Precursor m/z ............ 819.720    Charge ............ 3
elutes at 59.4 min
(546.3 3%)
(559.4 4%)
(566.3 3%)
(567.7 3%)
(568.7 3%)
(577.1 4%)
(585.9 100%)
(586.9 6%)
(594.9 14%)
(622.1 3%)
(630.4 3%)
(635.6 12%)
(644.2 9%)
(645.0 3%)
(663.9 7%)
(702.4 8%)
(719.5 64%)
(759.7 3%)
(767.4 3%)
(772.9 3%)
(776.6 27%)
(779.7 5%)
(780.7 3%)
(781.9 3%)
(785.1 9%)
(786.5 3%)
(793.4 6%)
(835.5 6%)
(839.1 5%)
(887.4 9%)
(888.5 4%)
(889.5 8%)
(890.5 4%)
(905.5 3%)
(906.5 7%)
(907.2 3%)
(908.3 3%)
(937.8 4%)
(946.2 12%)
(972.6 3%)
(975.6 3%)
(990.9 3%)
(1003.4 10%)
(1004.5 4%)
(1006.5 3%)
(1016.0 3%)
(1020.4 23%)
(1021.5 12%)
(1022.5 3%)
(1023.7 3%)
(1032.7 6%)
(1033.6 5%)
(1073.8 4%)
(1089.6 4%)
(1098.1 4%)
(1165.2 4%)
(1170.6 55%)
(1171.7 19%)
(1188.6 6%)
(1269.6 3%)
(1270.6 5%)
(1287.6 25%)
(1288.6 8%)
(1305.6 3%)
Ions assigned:
546.3: y_4
702.4: y_6 +GV
887.4: y_8 +GQ
1170.6: y_10 +PW
719.5: y_13^2+ +PAV
776.6: y_14^2+ +N
835.5: b_8
906.5: b_9 +A
1020.4: b_10 +N
559.4: b_11^2+ +P
1188.6: b_12 +A
594.9: b_12^2+
1287.6: b_13 +V
644.2: b_13^2+
1003.4: b_10-NH3
585.9: y_10^2+ or b_12-H2O^2+
635.6: y_11^2+ or b_13-H2O^2+
1004.5: b_10-NH3 M+1
1021.5: b_10 M+1
1171.7: y_10 M+1
1288.6: b_13 M+1
Candidate sequences:
- RGNAGDC(triox)LANPAVPWGQGVEIER [favoured]
Observed mass: 2456.138 Da

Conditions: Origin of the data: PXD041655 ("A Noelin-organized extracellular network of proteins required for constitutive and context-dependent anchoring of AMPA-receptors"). The study covers Mus musculus and Rattus norvegicus. The sample: method: Orbitrap Elite, nanoLC-MS/MS, CID top-10, positive; genotype: wild type; treatment: affinity purification with anti-GluA1-4 antibody mix. Digest: trypsin. Peptide fragmentation: CID. Fragment tolerance: 0.5 m/z.